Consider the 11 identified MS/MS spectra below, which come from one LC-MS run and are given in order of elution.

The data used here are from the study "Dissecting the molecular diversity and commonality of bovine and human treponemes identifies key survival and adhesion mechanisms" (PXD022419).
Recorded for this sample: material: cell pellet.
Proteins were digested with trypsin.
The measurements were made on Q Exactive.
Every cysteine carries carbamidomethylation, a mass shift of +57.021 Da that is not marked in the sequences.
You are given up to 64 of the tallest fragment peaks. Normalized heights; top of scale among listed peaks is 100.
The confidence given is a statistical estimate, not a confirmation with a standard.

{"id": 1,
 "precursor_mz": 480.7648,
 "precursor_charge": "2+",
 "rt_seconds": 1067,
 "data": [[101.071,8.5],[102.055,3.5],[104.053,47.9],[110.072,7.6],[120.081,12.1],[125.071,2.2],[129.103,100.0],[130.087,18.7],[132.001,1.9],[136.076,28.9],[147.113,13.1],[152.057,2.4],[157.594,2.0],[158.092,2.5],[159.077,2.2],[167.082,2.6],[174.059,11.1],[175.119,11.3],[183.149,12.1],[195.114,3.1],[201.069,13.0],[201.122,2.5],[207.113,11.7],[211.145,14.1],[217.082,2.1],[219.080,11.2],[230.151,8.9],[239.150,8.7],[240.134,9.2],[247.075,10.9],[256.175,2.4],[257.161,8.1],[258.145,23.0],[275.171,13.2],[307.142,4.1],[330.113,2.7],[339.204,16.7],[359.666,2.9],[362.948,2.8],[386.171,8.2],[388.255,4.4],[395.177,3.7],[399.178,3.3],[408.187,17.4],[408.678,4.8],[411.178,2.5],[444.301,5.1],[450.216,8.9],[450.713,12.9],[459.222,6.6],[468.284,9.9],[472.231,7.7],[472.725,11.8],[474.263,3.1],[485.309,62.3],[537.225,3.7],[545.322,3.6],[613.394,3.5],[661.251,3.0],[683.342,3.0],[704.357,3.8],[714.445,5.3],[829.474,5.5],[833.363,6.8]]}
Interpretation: MDTKPLQK [0.99]
Explained intensity: 54%; Precursor neutral mass: 959.515 Da; Residues the ladder does not order: T3-K4
Fragment ions: y1-H2O at 129.10, y4 at 485.31, imm M at 104.05, y2-NH3 at 258.15, y1-NH3 at 130.09, PLQ internal at 339.20, y2 at 275.17, y1 at 147.11, a2 at 219.08, b2 at 247.08, y4-NH3 at 468.28, imm Q at 101.07, y2-H2O at 257.16, y7 at 829.47, y6 at 714.45, y3 at 388.26, b3-H2O at 330.11

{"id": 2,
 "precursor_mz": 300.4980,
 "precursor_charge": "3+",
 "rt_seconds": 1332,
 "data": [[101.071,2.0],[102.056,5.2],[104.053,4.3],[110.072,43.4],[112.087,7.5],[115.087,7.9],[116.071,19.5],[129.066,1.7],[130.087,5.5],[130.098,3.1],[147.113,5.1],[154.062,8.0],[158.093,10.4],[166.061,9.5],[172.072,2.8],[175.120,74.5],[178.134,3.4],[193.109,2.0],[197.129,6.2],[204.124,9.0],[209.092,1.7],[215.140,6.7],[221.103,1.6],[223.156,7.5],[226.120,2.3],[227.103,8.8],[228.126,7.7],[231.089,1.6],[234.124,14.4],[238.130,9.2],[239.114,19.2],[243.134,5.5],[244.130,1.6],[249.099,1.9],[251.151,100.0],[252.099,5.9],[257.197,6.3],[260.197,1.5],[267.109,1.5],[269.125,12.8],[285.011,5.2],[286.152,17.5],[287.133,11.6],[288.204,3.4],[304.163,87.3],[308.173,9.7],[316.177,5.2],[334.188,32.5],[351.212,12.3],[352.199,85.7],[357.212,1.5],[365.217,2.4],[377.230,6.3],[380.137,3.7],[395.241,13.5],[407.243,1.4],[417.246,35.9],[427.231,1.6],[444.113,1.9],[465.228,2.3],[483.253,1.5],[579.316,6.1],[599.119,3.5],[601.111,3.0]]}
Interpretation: LHTMIER [0.95]
Explained intensity: 70%; Precursor neutral mass: 898.472 Da; Residues the ladder does not order: L1-H2
Fragment ions: b2 at 251.15, y2 at 304.16, b3 at 352.20, y1 at 175.12, imm H at 110.07, y3 at 417.25, b3-H2O at 334.19, HT internal at 239.11, y2-H2O at 286.15, y2-NH3 at 287.13, y1-NH3 at 158.09, a2 at 223.16, imm R-NH3 at 112.09, IE-CO internal at 215.14, IE internal at 243.13, imm E at 102.06, imm M at 104.05, b4-H2O at 465.23, HT-H2O internal at 221.10

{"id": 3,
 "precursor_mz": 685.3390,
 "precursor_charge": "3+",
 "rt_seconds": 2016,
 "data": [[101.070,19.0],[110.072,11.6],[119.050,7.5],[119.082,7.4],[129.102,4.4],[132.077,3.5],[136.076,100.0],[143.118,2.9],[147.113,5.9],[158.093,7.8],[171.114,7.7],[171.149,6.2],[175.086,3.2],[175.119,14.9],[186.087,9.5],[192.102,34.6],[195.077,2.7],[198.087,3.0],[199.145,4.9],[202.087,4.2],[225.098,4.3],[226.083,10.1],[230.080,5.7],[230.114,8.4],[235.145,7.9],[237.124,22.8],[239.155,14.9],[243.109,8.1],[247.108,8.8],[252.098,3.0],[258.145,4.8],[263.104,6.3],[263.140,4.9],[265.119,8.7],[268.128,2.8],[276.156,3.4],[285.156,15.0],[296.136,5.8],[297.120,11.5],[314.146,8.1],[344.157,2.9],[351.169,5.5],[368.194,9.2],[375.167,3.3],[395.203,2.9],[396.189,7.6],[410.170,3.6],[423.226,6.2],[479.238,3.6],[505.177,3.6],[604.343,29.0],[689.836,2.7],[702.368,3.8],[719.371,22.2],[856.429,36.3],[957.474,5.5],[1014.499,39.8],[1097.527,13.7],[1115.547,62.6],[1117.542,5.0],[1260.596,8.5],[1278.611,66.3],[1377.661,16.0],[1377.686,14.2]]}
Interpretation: YTQNAVVYTGTHDNTTLR [0.99]
Explained intensity: 71%; Precursor neutral mass: 2052.995 Da; Residues the ladder does not order: Y1-T2, Q3-V6, N14-L17
Fragment ions: imm Y at 136.08, y11 at 1278.61, y10 at 1115.55, y9 at 1014.50, y7 at 856.43, y5 at 604.34, a2 at 237.12, y6 at 719.37, NAV internal at 285.16, y1 at 175.12, y12 at 1377.69, b10 at 1097.53, imm H at 110.07, NA internal at 186.09, b2-H2O at 247.11, b2 at 265.12, y11-H2O at 1260.60, TQ internal at 230.11, QNA internal at 314.15, QN internal at 243.11, VY-CO internal at 235.15, y1-NH3 at 158.09, AV internal at 171.11, VV-CO internal at 171.15, GTH internal at 296.14, y8 at 957.47, VV internal at 199.15, VY internal at 263.14, y8++ at 479.24, b3-H2O at 375.17, AV-CO internal at 143.12, TQN internal at 344.16

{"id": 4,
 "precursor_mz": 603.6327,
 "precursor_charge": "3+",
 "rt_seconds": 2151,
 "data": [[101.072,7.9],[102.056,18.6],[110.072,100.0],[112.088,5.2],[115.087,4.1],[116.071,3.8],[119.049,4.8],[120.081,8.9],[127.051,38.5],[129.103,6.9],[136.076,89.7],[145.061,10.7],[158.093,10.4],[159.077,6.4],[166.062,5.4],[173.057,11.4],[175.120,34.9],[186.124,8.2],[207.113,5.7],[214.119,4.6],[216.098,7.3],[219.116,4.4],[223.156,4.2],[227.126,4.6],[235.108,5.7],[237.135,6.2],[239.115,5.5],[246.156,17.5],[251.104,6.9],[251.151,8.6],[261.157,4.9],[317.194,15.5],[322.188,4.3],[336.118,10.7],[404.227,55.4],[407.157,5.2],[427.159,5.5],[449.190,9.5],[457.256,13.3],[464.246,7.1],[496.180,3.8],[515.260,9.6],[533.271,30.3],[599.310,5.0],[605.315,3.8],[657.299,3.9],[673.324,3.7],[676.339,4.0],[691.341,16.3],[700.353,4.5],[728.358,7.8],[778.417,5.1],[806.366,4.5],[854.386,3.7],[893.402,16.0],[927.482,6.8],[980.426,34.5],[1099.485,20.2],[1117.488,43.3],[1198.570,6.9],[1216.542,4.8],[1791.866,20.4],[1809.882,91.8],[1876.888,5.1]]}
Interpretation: RAEIEEIYERESER [0.90]
Explained intensity: 19%; Precursor neutral mass: 1807.876 Da; Residues the ladder does not order: R1-E5, I7-E9, R10-E13
Fragment ions: imm Y at 136.08, y1 at 175.12, imm E at 102.06, y1-NH3 at 158.09, b6 at 728.36, imm R-NH3 at 112.09, b5 at 599.31, b4-NH3++ at 227.13, y5 at 676.34
Further peaks fit a co-eluting peptide: GDYALHTNINVVHSSDSAESAAR, charge 4, m/z 604.29; its peaks: b2 at 173.06, y2 at 246.16, y3 at 317.19, b3 at 336.12, y4 at 404.23, b4 at 407.16, y5 at 533.27, b6 at 657.30, y7 at 691.34, y8 at 806.37, y10 at 980.43, y11 at 1117.49

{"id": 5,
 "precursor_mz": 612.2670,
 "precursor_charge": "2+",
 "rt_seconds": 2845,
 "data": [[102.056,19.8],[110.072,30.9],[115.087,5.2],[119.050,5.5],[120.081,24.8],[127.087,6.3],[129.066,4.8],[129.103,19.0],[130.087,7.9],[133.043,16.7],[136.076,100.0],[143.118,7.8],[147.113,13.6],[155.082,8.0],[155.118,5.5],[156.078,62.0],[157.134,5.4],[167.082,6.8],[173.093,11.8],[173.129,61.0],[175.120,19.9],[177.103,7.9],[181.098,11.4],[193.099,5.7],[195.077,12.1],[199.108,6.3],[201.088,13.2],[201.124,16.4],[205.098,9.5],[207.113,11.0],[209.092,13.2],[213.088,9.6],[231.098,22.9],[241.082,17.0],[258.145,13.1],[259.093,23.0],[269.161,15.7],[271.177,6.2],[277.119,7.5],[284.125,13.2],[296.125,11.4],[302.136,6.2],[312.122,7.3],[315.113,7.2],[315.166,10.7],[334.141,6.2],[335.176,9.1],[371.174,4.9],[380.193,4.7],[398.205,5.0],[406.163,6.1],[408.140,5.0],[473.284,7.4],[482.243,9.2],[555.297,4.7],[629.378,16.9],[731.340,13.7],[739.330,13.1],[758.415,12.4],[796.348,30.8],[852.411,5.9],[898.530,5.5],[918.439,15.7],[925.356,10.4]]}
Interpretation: EEAYGFEELH [0.99]
Explained intensity: 40%; Precursor neutral mass: 1222.519 Da; Residues the ladder does not order: A3-Y4, G5-E7
Fragment ions: imm Y at 136.08, y1 at 156.08, imm H at 110.07, imm F at 120.08, b2 at 259.09, a2 at 231.10, a1 at 102.06, b2-H2O at 241.08, y2 at 269.16, y6 at 731.34, b3-H2O at 312.12, GFE internal at 334.14, a3 at 302.14, FEE internal at 406.16, y3 at 398.21, y3-H2O at 380.19
Further peaks fit a co-eluting peptide: EPSLGPCFGMK, charge 2, m/z 611.79; its peaks: y1 at 147.11, y3 at 335.18, y4 at 482.24, y6 at 739.33, y7 at 796.35

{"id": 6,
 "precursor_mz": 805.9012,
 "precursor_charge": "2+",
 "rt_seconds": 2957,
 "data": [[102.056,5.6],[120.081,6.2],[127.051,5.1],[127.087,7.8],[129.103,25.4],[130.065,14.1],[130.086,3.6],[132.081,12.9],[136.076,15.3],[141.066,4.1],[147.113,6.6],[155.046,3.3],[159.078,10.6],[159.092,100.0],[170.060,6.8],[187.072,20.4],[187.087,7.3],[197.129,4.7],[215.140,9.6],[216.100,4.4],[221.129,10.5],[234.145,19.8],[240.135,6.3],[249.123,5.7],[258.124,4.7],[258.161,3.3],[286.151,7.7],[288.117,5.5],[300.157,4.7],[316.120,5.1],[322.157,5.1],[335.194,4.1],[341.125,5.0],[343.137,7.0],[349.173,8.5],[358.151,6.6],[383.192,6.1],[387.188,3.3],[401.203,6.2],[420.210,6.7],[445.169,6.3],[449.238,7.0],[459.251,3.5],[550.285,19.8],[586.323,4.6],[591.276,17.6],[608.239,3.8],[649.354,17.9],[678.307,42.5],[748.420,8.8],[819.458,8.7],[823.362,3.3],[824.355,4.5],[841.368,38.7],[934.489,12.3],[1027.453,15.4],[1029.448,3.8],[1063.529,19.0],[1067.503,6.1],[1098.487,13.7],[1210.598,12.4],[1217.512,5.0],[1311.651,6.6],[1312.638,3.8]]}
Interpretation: GEITFEDAVVTNSTK [0.99]
Explained intensity: 31%; Precursor neutral mass: 1609.788 Da; Residues the ladder does not order: G1-E2, S13-T14
Fragment ions: y1-H2O at 129.10, b2 at 187.07, y5 at 550.29, y10 at 1063.53, y6 at 649.35, y11 at 1210.60, y9 at 934.49, a2 at 159.08, y7 at 748.42, y8 at 819.46, y4 at 449.24, y1 at 147.11, y12 at 1311.65, imm F at 120.08, b4 at 401.20, b4-H2O at 383.19, imm E at 102.06, b3 at 300.16, y3 at 335.19, y1-NH3 at 130.09
Further peaks fit a co-eluting peptide: GNWEDAEKTGEVAWYSGNADSK, charge 3, m/z 805.36; its peaks: y2 at 234.15, y3 at 349.17, b3 at 358.15, y4 at 420.21, y6 at 591.28, y7 at 678.31, y8 at 841.37, y9 at 1027.45, y10 at 1098.49, b11 at 1217.51

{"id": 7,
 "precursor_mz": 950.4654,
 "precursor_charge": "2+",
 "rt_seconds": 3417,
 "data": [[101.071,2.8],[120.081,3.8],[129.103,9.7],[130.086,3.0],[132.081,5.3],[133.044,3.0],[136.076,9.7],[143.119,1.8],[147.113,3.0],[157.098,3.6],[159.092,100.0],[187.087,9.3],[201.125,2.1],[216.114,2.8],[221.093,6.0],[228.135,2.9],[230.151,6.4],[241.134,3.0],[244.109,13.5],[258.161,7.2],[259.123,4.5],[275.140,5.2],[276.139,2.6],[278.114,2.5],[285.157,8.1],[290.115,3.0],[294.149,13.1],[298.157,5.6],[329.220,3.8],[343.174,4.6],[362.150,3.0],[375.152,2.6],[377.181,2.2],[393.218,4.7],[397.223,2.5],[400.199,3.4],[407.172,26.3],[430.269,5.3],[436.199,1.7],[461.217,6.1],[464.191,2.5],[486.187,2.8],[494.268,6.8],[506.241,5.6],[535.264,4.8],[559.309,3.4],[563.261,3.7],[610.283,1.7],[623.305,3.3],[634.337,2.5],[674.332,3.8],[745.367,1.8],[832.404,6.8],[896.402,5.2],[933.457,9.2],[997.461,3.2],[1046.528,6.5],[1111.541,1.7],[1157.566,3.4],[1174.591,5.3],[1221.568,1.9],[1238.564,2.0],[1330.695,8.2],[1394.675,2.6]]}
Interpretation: YGWVGVQLTSADETVM[Oxidation]K [0.99]
Explained intensity: 75%; Precursor neutral mass: 1898.916 Da; Residues the ladder does not order: Y1-G2, V6-L8, S10-D12
Fragment ions: imm W at 159.09, b3 at 407.17, GW internal at 244.11, y2 at 294.15, y1-H2O at 129.10, imm Y at 136.08, y9-CH4SO at 933.46, y13-CH4SO at 1330.70, GVQ internal at 285.16, y8-CH4SO at 832.40, y4 at 494.27, y2-CH4SO at 230.15, b2 at 221.09, b4 at 506.24, y4-CH4SO at 430.27, y11-CH4SO at 1174.59, y8 at 896.40, a5 at 535.26, y3 at 393.22, y3-CH4SO at 329.22, b5 at 563.26, VG internal at 157.10, GWVG internal at 400.20, y5-CH4SO at 559.31, y5 at 623.31, y9 at 997.46, y1-NH3 at 130.09, y1 at 147.11, VQ internal at 228.14, GW-CO internal at 216.11, imm Q at 101.07, y2-H2O at 276.14, TSAD internal at 375.15, y13 at 1394.68, TV internal at 201.13, y11-NH3 at 1221.57

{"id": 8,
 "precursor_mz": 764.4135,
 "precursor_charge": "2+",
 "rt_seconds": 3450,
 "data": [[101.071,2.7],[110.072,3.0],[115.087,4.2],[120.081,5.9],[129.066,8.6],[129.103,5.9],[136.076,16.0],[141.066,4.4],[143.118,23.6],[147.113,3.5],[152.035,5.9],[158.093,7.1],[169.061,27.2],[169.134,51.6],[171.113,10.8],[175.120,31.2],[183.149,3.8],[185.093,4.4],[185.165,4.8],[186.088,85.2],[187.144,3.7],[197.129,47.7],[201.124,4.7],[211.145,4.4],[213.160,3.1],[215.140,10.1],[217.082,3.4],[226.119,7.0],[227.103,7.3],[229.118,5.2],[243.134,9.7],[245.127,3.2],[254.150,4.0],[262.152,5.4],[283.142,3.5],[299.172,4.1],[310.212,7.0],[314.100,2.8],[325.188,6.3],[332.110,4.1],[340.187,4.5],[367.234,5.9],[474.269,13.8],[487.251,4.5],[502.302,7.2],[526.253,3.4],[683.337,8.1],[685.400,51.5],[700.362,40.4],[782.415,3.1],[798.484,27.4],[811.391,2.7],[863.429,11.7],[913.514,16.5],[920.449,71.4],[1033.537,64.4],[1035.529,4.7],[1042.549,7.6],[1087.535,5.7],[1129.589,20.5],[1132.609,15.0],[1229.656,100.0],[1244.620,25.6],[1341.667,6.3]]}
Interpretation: GQIPVIGYPELADR [0.99]
Explained intensity: 71%; Precursor neutral mass: 1526.812 Da; Residues the ladder does not order: G1-Q2, P9-E10, L11-D13
Fragment ions: y11 at 1229.66, b2 at 186.09, y8 at 920.45, y9 at 1033.54, PV-CO internal at 169.13, PV internal at 197.13, y6 at 700.36, y1 at 175.12, b2-NH3 at 169.06, IG-CO internal at 143.12, imm Y at 136.08, y10 at 1132.61, y4 at 474.27, y7 at 863.43, IG internal at 171.11, EL-CO internal at 215.14, EL internal at 243.13, y6-NH3 at 683.34, PE internal at 227.10, a2 at 158.09, IPV internal at 310.21, PVIG internal at 367.23, VI-CO internal at 185.17, PEL internal at 340.19, IP internal at 211.15, b3 at 299.17, IP-CO internal at 183.15, PELAD internal at 526.25, VI internal at 213.16, imm Q at 101.07

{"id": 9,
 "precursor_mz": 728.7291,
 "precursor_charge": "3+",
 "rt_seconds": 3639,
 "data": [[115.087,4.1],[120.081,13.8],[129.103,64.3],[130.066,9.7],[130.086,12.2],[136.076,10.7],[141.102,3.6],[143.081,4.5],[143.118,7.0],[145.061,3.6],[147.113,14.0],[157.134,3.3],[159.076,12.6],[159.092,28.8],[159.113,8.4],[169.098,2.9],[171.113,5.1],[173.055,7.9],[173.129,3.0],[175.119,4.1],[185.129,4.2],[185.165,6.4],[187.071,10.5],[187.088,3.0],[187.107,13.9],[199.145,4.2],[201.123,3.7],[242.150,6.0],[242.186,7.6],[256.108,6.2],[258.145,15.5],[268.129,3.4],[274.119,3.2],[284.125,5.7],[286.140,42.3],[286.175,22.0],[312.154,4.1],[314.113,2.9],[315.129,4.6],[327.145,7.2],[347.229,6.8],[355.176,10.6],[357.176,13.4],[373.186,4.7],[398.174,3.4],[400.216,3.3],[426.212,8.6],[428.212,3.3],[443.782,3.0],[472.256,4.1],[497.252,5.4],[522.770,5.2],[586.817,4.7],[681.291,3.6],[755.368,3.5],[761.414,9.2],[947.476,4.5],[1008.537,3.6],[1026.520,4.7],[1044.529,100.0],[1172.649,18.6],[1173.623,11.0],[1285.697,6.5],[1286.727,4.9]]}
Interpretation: DGLAAWSVVIKPADNSAAASIK [0.99]
Explained intensity: 79%; Precursor neutral mass: 2183.165 Da; Residues the ladder does not order: D1-G2, W6-V9, A13-D14, N15-A19, S20-I21
Fragment ions: y11 at 1044.53, y1-H2O at 129.10, b3 at 286.14, imm W at 159.09, SVV internal at 286.18, a3 at 258.15, y1 at 147.11, SV internal at 187.11, b4 at 357.18, SA internal at 159.08, y1-NH3 at 130.09, WSV-H2O internal at 355.18, AD internal at 187.07, y8 at 761.41, SV-CO internal at 159.11, b2 at 173.06, y2-H2O at 242.19, GL-CO internal at 143.12, y3 at 347.23, y13 at 1285.70, WS-H2O internal at 256.11, GLA internal at 242.15, PAD internal at 284.13, y11++ at 522.77, GL internal at 171.11, WSV internal at 373.19, y11-H2O at 1026.52, y12++ at 586.82, AA internal at 143.08, y10 at 947.48, VV internal at 199.15, LA internal at 185.13, AA-CO internal at 115.09, WSVV internal at 472.26, y4-NH3++ at 201.12, PA-CO internal at 141.10, a2 at 145.06, b3-H2O at 268.13, LA-CO internal at 157.13, a5 at 400.22, b5 at 428.21, WS internal at 274.12, PA internal at 169.10

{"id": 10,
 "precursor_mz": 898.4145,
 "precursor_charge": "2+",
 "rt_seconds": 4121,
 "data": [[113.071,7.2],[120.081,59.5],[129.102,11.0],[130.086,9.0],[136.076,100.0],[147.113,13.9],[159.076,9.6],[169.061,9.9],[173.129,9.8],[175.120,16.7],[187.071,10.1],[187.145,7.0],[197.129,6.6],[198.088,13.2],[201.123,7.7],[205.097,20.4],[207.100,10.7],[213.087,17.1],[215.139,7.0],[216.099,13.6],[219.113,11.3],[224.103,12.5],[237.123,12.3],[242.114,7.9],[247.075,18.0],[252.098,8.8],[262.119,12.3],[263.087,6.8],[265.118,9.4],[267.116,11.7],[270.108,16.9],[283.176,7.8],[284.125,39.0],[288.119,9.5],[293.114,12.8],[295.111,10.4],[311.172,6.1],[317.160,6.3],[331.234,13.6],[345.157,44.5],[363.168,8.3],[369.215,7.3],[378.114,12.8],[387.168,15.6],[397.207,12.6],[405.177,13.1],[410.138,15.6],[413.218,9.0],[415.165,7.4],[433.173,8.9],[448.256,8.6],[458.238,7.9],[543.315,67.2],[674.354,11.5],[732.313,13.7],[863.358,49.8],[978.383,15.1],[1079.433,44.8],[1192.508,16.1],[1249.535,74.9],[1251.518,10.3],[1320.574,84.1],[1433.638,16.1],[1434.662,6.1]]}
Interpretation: FGGTIAGLTDMYSCFR [0.99]
Explained intensity: 58%; Precursor neutral mass: 1794.814 Da; Residues the ladder does not order: F1-G2, Y12-F15
Fragment ions: imm Y at 136.08, y11 at 1320.57, y10 at 1249.54, imm F at 120.08, y6 at 863.36, y8 at 1079.43, b4-H2O at 345.16, b2 at 205.10, DM internal at 247.08, y1 at 175.12, y9 at 1192.51, DMY internal at 410.14, y7 at 978.38, y5 at 732.31, GGT internal at 216.10, GGT-H2O internal at 198.09, b3 at 262.12, MY-CO internal at 267.12, MY internal at 295.11, GT internal at 159.08, b4 at 363.17, b5-H2O at 458.24, TI internal at 215.14, TI-CO internal at 187.15, TI-H2O internal at 197.13
Further peaks fit a co-eluting peptide: EGTYMDMMYMPDALK, charge 2, m/z 898.38; its peaks: y1 at 147.11, b2 at 187.07, b3 at 288.12, y3 at 331.23, y5 at 543.32, y6 at 674.35

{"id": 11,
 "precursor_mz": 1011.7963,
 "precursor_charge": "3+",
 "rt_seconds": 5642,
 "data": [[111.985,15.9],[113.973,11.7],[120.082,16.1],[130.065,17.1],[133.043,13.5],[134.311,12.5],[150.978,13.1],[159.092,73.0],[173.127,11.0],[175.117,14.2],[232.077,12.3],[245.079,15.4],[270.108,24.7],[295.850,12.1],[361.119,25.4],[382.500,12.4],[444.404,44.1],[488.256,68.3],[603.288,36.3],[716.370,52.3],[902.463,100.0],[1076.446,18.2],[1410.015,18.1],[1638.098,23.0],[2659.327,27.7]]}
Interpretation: ACEICYTQCAAWLDEFLSVIDANQR [0.90]
Explained intensity: 62%; Precursor neutral mass: 3032.367 Da; Residues the ladder does not order: A1-C2, I4-L17, S18-V19, A22-Q24
Fragment ions: y8 at 902.46, imm W at 159.09, y4 at 488.26, y6 at 716.37, y5 at 603.29, b3 at 361.12, imm F at 120.08, DE internal at 245.08, y1 at 175.12, imm C(cam) at 133.04, b2 at 232.08